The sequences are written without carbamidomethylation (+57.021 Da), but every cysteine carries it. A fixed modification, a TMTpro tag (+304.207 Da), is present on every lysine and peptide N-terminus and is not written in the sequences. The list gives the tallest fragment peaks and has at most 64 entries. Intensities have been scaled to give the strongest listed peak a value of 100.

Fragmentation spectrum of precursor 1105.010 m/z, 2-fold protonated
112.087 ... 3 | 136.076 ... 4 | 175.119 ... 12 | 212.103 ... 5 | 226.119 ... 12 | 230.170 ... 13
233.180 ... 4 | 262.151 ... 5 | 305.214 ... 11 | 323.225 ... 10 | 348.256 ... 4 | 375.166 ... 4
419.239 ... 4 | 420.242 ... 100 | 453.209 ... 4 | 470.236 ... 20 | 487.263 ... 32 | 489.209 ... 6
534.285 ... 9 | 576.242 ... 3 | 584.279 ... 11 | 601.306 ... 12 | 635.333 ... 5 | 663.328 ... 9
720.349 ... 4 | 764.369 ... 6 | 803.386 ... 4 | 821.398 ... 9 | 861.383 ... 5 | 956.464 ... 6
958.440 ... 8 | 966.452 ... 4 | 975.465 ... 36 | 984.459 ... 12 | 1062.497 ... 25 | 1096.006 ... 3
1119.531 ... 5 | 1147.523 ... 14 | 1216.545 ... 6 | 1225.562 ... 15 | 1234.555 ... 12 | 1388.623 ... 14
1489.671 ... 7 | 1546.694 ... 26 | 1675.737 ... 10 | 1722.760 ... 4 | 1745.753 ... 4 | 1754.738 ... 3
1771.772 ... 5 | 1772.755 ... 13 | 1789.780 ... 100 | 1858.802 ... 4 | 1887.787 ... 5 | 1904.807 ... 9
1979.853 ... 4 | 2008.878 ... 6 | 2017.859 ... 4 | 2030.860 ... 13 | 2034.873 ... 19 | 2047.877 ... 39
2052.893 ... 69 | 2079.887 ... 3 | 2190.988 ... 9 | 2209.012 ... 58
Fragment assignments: 175.12 y1 +R, 262.15 y2 +S, 487.26 y4 +PQ, 601.31 y5 +N, 764.37 y6 +Y, 975.47 y8 +PN, 1062.50 y9 +S, 1225.56 y10 +Y, 1388.62 y11 +Y, 1489.67 y12 +T, 1546.69 y13 +G, 1675.74 y14 +E, 1789.78 y15 +N, 420.24 b1 +N[+0.9840], 534.29 b2 +N, 663.33 b3 +E, 720.35 b4 +G, 821.40 b5 +T, 984.46 b6 +Y, 1147.52 b7 +Y, 1234.56 b8 +S, 1722.76 b12, 470.24 y4-17, 584.28 y5-17, 861.38 y7-17, 958.44 y8-17, 1771.77 y15-18, 1772.76 y15-17, 803.39 b5-18, 966.45 b6-18, 1216.55 b8-18, 2017.86 b15-17, 635.33 a3, 956.46 a6, 1119.53 a7, 1096.01 precursor-18^2+, 2209.01 precursor, 212.10 internal-PN, 226.12 internal-PQ, 375.17 internal-PNY, 489.21 internal-PNYN, 112.09 Imm-R-17, 136.08 Imm-Y, 305.21 whole tag
Sequence: N[+0.9840]NEGTYYSPNYNPQSR
Probability correct: 99%
Theoretical neutral mass: 2208.0044 Da | Explained intensity: 75% | Bonds covered: 13 of 15 | Source protein: Ceruloplasmin (CP, P00450) | Precursor neutral mass: 2208.005 Da | Order taken from the database: P9-N10, P13-Q14

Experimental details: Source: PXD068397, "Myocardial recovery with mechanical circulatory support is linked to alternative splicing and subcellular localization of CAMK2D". Source organism: Homo sapiens. Digested with trypsin. Data were collected on Q Exactive HF-X. Fragment m/z values are singly charged equivalents where a charge could be assigned, and as recorded otherwise.